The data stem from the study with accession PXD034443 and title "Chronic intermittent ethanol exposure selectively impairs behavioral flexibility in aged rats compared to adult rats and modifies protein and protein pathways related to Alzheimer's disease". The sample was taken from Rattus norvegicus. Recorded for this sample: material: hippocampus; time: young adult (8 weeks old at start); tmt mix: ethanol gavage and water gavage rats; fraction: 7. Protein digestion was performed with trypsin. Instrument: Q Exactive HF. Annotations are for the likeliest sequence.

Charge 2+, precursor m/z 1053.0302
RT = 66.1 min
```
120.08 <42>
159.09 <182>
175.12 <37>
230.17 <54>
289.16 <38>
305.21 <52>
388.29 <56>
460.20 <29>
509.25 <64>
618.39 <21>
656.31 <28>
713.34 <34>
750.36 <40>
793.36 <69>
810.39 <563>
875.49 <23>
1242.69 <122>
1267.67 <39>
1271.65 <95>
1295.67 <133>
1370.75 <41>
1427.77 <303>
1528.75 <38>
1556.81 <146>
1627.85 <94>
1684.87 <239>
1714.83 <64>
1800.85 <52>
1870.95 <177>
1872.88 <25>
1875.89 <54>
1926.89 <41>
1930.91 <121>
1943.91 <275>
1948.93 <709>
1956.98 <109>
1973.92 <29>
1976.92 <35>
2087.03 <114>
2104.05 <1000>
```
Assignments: 175.12 = y1, 289.16 = y3, 509.25 = y5, 656.31 = y6, 713.34 = y7, 810.39 = y8, 1242.69 = y9, 1370.75 = y10, 1427.77 = y11, 1556.81 = y12, 1627.85 = y13, 1684.87 = y14, 1870.95 = y15, 1295.67 = b9, 793.36 = y8-17, 460.20 = b4-18, 1267.67 = a9, 618.39 = internal-GQK(tmtpro), 120.08 = imm. F, 159.09 = imm. W, 305.21 = cleaved tag
Proposed sequence: FSWGAEGQK(tmtpro)PGFGYGGR
Confidence in the match: almost certain
Elemental formula: C91[13C]7H138N24[15N]2O26
Precursor mass error: +0.3 ppm
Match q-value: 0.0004
From protein: Myelin basic protein (Mbp, P02688)
Observed mass: 2104.046 Da
Order not shown by the fragments: F1-S2, G13-Y14